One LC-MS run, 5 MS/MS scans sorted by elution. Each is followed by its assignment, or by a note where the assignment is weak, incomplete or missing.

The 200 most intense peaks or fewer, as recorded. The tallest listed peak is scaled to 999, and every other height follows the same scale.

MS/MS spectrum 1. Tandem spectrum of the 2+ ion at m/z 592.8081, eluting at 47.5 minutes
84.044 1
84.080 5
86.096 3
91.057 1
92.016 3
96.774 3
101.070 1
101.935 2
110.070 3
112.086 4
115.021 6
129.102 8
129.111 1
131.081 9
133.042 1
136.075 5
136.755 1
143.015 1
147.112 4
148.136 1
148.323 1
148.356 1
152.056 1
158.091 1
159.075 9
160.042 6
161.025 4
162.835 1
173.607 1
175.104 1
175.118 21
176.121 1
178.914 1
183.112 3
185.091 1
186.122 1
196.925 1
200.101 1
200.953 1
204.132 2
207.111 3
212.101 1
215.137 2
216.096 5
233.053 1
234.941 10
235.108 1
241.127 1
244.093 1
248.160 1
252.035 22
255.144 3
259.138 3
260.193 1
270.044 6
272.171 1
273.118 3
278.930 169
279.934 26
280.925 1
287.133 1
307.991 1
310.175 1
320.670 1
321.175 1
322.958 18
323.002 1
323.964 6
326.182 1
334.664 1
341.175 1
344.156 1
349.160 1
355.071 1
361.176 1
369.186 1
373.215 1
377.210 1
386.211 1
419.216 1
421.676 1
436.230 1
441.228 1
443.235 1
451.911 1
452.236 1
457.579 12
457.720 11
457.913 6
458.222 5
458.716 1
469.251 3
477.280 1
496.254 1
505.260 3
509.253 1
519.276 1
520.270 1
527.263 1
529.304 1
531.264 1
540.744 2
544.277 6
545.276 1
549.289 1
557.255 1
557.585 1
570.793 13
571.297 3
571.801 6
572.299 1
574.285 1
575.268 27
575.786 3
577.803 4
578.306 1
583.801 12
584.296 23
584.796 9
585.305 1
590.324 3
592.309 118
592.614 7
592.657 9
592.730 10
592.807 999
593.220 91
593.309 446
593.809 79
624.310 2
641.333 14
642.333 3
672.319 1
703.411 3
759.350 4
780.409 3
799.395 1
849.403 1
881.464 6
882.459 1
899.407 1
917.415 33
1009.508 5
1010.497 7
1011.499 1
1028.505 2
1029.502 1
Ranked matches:
  SAGATRPTGPNR 80%
  another sequence or form 20%
Measured neutral mass: 1183.602 Da
Fragment assignments: 592.807 = p^2; 593.309 = p^2 M+1; 593.809 = p^2 M+2; 584.296 = p-17^2; 175.118 = y1; 641.333 = b7; 583.801 = p-18^2; 131.081 = a2; 159.075 = b2; 584.796 = p-17^2 M+1; 1010.497 = b11; 544.277 = b6; 216.096 = b3; 1009.508 = y10-17; 112.086 = imm. R-17; 642.333 = b7 M+1; 780.409 = y7-17; 505.260 = y10-17^2; 259.138 = a4; 624.310 = b7-17; 287.133 = b4; 1011.499 = b11 M+1; 386.211 = y3; 799.395 = b9; 443.235 = y4; 158.091 = y1-17; 369.186 = y3-17; 441.228 = y8-17^2; 200.101 = AGA internal; 545.276 = b6 M+1; 549.289 = y11^2; 176.121 = y1 M+1

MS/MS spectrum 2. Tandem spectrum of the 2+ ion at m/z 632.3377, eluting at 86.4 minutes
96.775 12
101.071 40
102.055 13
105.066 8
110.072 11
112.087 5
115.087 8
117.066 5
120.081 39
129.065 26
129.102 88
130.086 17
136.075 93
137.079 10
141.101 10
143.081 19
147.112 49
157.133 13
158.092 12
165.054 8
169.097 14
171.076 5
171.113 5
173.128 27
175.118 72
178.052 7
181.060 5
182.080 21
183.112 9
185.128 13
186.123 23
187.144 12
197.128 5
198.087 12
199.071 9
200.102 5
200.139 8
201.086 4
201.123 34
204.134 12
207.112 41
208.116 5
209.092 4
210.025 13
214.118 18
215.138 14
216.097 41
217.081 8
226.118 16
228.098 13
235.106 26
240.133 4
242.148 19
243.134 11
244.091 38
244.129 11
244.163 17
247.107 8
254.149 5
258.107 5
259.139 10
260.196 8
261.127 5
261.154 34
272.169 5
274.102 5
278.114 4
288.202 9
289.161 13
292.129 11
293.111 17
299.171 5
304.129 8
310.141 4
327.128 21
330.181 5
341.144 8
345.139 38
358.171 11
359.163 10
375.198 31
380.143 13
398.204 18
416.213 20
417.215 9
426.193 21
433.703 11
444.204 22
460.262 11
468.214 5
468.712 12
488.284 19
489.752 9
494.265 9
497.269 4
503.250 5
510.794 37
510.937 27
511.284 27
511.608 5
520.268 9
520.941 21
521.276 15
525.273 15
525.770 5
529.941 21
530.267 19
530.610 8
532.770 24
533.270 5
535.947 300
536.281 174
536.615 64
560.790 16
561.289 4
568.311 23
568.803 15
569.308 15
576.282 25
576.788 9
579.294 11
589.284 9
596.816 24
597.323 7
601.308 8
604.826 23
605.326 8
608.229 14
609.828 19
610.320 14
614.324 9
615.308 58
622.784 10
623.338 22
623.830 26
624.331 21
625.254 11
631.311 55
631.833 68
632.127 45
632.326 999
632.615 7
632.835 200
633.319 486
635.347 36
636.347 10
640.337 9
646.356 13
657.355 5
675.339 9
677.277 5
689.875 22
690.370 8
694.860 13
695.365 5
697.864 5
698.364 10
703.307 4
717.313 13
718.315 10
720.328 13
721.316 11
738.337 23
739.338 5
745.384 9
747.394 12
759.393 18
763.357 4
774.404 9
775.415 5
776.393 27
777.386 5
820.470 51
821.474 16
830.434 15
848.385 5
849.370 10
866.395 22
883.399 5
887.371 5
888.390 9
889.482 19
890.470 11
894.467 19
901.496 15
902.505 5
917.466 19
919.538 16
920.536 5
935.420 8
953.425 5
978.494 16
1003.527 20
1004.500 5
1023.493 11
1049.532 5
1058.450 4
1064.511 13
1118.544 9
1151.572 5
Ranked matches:
  AGDTVK[Carbamidomethyl]FINNK 90%
Calculated mass: 1262.6619 Da; Precursor mass error: -0.8 ppm; Measured neutral mass: 1262.661 Da; Residues the ladder does not order: none
Fragment assignments: 129.102 = y1-18; 820.470 = y6; 147.112 = y1; 216.097 = a3; 101.071 = a2; 120.081 = imm. F; 345.139 = b4; 244.091 = b3; 510.794 = y8^2; 635.347 = y5; 261.154 = y2; 375.198 = y3; 776.393 = b7; 623.830 = p-17^2; 129.065 = b2; 596.816 = y10^2; 568.311 = y9^2; 623.338 = p-18^2; 444.204 = b5; 327.128 = b4-18; 426.193 = b5-18; 624.331 = p-17^2 M+1; 1003.527 = b9; 416.213 = a5; 488.284 = y4; 889.482 = b8; 130.086 = y1-17; 919.538 = y7; 821.474 = y6 M+1; 358.171 = y3-17; 244.129 = y2-17; 460.262 = y7^2; 636.347 = y5 M+1; 417.215 = a5 M+1; 597.323 = y10^2 M+1; 920.536 = y7 M+1; 274.102 = GDT internal

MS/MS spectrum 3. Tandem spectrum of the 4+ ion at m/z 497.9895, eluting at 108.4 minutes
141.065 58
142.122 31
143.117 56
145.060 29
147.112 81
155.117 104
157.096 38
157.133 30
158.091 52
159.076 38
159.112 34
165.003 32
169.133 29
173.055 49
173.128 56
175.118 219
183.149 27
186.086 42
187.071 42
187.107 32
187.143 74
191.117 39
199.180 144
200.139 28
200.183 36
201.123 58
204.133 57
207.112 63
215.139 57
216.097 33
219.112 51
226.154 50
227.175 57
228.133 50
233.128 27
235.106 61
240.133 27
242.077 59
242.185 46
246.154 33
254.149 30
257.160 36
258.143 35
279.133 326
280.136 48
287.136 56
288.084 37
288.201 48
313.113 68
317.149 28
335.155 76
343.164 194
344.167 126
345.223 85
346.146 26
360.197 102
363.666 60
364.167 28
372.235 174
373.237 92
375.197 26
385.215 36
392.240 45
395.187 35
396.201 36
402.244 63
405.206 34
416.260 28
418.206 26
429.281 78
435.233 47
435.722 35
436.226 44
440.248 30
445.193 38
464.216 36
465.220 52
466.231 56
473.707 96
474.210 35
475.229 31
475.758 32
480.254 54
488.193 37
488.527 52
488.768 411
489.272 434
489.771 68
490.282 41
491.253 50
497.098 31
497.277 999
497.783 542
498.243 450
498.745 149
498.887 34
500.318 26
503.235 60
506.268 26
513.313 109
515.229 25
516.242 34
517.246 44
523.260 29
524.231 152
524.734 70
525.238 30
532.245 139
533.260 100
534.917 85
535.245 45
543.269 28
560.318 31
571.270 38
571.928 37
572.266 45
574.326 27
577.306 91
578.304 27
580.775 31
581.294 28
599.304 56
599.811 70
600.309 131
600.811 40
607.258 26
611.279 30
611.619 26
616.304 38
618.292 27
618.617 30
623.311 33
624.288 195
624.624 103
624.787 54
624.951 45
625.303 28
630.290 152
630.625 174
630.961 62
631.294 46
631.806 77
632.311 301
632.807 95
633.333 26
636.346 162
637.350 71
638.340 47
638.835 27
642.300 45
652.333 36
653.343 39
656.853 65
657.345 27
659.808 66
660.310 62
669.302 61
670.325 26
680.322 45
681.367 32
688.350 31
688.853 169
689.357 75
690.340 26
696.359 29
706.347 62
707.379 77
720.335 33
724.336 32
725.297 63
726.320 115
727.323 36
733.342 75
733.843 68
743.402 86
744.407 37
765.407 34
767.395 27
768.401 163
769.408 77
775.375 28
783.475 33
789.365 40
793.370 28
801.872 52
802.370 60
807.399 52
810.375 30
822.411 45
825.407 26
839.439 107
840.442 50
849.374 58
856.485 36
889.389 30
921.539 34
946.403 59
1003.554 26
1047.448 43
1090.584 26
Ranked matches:
  VGTQHFASLTGYGHGDQGR via the M+1 peak 99%
Calculated mass: 1986.9296 Da; Measured neutral mass: 1987.929 Da (M+1 peak); Residues the ladder does not order: Q17-G18
Fragment assignments: 632.311 = b12^2 M+1; 175.118 = y1; 624.288 = y12^2; 630.625 = y18^3 M+1; 630.290 = y18^3; 524.231 = y10^2; 532.245 = y5; 726.320 = y7; 360.197 = y3; 473.707 = y9^2; 632.807 = b12^2 M+2; 534.917 = y15^3; 631.806 = b12^2; 335.155 = y6^2; 733.342 = y14^2; 524.734 = y10^2 M+1; 733.843 = y14^2 M+1; 659.808 = y13^2; 630.961 = y18^3 M+2; 660.310 = y13^2 M+1; 669.302 = y6; 802.370 = y15^2 M+1; 363.666 = y7^2; 946.403 = y9; 624.787 = y12^2 M+1; 801.872 = y15^2; 158.091 = y1-17; 631.294 = y18^3 M+3; 572.266 = y11-17^2; 1047.448 = y10; 445.193 = y8^2; 157.096 = b2; 727.323 = y7 M+1; 474.210 = y9^2 M+1; 258.143 = b3; 720.335 = b14-17^2; 724.336 = b7-17; 475.229 = y4; 580.775 = y11^2; 525.238 = y10^2 M+2; 611.279 = y17^3; 810.375 = b8-18; 889.389 = y8; 523.260 = b5; 364.167 = y7^2 M+1; 240.133 = b3-18; 670.325 = b6; 515.229 = y10-18^2

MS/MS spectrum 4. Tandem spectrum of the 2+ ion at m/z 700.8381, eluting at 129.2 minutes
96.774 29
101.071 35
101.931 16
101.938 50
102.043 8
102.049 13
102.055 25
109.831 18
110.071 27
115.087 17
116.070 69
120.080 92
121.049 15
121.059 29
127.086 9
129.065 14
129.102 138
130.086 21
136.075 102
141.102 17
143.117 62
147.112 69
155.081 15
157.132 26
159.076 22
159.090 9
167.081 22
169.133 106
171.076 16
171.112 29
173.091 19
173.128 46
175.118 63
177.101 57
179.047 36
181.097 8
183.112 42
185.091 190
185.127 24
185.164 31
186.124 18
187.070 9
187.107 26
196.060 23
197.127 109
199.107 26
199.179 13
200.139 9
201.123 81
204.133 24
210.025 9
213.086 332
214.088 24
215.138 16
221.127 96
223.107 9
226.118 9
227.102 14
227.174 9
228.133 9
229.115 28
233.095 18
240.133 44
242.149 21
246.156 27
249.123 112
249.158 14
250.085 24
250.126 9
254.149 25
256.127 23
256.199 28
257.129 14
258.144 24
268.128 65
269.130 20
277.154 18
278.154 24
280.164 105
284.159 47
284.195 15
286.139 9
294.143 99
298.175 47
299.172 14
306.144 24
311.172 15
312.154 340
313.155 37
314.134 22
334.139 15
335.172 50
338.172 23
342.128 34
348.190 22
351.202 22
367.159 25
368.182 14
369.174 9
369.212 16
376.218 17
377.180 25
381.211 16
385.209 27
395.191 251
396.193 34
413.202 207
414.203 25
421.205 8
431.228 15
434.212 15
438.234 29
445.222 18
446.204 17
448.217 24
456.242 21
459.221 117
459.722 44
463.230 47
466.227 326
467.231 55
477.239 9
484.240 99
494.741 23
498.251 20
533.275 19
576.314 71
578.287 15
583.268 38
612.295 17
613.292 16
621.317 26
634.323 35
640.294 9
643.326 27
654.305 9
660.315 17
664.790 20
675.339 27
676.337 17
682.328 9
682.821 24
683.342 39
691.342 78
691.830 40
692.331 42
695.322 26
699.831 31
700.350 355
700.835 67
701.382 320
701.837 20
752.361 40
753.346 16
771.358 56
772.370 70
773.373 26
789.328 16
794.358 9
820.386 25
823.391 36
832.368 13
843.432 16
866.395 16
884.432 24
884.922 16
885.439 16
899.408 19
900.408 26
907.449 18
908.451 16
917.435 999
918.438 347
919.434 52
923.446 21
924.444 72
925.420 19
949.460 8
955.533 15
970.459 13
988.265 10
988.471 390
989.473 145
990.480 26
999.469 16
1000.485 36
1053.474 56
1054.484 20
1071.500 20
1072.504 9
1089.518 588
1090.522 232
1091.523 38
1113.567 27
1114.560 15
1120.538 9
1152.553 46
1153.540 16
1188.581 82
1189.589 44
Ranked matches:
  TFVETAMSSGGSVK 90%
Calculated mass: 1399.6653 Da; Precursor mass error: -2.6 ppm; Measured neutral mass: 1399.662 Da; Residues the ladder does not order: T1-F2, S8-V13
Fragment assignments: 129.102 = y1-18; 459.221 = b4-18; 249.123 = b2; 221.127 = a2; 120.080 = imm. F; 924.444 = y10; 147.112 = y1; 700.835 = p^2; 1053.474 = y11; 1152.553 = y12; 692.331 = p-18^2 M+1; 691.830 = p-18^2; 752.361 = y8; 823.391 = y9; 621.317 = y7; 102.055 = imm. E; 348.190 = b3; 130.086 = y1-17; 1054.484 = y11 M+1; 250.126 = b2 M+1

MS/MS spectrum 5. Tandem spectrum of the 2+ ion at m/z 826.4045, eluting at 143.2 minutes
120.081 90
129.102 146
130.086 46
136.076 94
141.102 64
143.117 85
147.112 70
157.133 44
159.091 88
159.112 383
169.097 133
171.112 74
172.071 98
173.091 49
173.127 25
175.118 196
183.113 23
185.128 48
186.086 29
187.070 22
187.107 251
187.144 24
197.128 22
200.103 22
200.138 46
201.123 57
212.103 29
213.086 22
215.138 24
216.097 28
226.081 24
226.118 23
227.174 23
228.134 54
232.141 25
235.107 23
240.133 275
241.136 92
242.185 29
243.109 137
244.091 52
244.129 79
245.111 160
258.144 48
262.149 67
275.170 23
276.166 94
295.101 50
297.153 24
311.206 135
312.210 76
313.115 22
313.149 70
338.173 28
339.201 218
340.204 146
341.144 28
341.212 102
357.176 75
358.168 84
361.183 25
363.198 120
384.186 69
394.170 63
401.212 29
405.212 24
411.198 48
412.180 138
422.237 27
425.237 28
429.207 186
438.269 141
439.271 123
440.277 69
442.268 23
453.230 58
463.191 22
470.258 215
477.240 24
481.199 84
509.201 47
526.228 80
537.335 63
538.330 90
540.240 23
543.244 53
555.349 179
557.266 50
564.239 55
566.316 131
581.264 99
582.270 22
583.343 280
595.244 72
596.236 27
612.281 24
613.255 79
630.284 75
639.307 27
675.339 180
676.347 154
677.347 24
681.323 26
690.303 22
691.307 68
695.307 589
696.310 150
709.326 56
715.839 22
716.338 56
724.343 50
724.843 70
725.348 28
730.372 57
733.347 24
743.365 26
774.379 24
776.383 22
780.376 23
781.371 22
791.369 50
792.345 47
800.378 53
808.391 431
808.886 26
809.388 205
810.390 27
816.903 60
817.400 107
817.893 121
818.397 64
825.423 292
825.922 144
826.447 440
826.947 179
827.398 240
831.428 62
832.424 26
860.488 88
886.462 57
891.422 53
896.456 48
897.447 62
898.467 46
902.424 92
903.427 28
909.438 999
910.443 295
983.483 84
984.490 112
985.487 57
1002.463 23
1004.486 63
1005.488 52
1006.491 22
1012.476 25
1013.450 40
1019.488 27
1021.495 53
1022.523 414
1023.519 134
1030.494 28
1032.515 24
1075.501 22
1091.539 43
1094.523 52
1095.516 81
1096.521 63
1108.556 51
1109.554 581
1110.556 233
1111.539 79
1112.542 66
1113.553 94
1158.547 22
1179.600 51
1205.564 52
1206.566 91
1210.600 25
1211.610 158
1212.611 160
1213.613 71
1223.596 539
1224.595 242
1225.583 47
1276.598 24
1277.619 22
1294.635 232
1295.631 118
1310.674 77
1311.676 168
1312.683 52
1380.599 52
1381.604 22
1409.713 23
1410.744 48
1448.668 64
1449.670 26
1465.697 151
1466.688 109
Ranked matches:
  SVGNANSLTINW[Dioxidation]TSR 90%
Calculated mass: 1650.7962 Da; Precursor mass error: -1.0 ppm; Measured neutral mass: 1650.794 Da; Residues the ladder does not order: S1-V2
Fragment assignments: 909.438 = y7; 695.307 = y5; 1109.554 = y9; 1223.596 = y10; 808.391 = y6; 1022.523 = y8; 159.112 = a2; 910.443 = y7 M+1; 187.107 = b2; 1224.595 = y10 M+1; 1110.556 = y9 M+1; 1294.635 = y11; 809.388 = y6 M+1; 175.118 = y1; 429.207 = b5; 1465.697 = y13; 696.310 = y5 M+1; 412.180 = b5-17; 243.109 = GNA internal; 1023.519 = y8 M+1; 169.097 = b2-18; 817.893 = p-17^2; 363.198 = y3; 1295.631 = y11 M+1; 1466.688 = y13 M+1; 817.400 = p-18^2; 581.264 = y4; 172.071 = GN internal; 1206.566 = y10-17; 159.091 = imm. W; 358.168 = b4; 526.228 = b6-17; 244.129 = b3; 613.255 = b7-17; 630.284 = b7; 724.843 = y13-17^2; 262.149 = y2; 818.397 = p-17^2 M+1; 1448.668 = y13-17; 201.123 = SL internal; 564.239 = y4-17; 228.134 = IN internal; 891.422 = y7-18; 724.343 = y13-18^2; 791.369 = y6-17; 411.198 = b5-18; 200.138 = IN-28 internal; 1091.539 = y9-18; 186.086 = NA internal; 401.212 = a5; 341.144 = b4-17; 725.348 = y13-17^2 M+1; 639.307 = y11-17^2; 810.390 = y6 M+2; 743.365 = b8; 1449.670 = y13-17 M+1; 173.127 = SL-28 internal; 733.347 = y13^2; 774.379 = y14-17^2; 215.138 = LT internal; 187.144 = LT-28 internal; 226.118 = b3-18; 442.268 = LTIN internal; 183.113 = SL-18 internal; 197.128 = LT-18 internal; 582.270 = y4 M+1

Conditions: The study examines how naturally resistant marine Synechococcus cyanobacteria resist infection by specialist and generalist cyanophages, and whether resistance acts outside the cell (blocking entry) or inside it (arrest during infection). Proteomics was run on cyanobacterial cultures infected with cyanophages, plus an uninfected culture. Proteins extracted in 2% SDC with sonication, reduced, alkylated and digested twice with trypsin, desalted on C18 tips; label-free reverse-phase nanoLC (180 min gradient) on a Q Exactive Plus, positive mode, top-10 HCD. The enzyme used for digestion was trypsin. The experiment used HCD for fragmentation.